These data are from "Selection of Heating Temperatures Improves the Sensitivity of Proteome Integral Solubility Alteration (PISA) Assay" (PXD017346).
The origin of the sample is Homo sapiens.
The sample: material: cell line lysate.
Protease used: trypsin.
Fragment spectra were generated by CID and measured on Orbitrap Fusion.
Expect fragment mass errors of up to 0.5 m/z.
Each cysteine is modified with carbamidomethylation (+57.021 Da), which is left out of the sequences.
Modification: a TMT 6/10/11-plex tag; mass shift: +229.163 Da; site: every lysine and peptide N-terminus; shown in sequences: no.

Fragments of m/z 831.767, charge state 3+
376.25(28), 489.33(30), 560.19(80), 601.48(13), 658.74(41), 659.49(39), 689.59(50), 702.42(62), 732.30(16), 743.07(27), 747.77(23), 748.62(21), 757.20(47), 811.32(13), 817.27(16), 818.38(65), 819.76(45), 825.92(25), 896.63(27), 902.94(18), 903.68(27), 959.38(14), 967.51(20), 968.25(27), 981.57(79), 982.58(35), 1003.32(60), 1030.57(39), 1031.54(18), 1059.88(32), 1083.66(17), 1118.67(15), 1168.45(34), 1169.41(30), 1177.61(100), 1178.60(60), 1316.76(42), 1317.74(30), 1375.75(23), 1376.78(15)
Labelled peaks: {"y1 +K": 376.25, "y2 +L": 489.33, "y4 +EA": 689.59, "y5 +E": 818.38, "y6 +Y": 981.57, "y7 +H": 1118.67, "y9 +PT": 1316.76, "y9++": 658.74, "y10++ +F": 732.30, "y13++ +PCA": 896.63, "b5": 702.42, "b7 +PC": 959.38, "b8 +A": 1030.57, "b9 +F": 1177.61, "b11 +PT": 1375.75, "b12++ +H": 757.20, "b14++ +YE": 902.94, "b15++ +E": 967.51, "b16++ +A": 1003.32, "b17++ +L": 1059.88, "p-H2O+++": 825.92, "y6 isotope": 982.58, "b8 isotope": 1031.54, "b9 isotope": 1178.60, "y9 isotope": 1317.74, "b11 isotope": 1376.78}
Ranking: {"VNGTTPCAFPTHYEEALK": 0.99}
Molecular formula: C106[13C]8H175N25[15N]2O33S
Theoretical neutral mass: 2492.2775 Da
Explained intensity: 71%
Bond coverage: 11 of 17
Source protein: Melanoma-associated antigen B2 (MAGEB2, O15479)
Species: Homo sapiens
Observed mass: 2492.279 Da
Order not shown by the fragments: V1-T5, P6-C7, P10-T11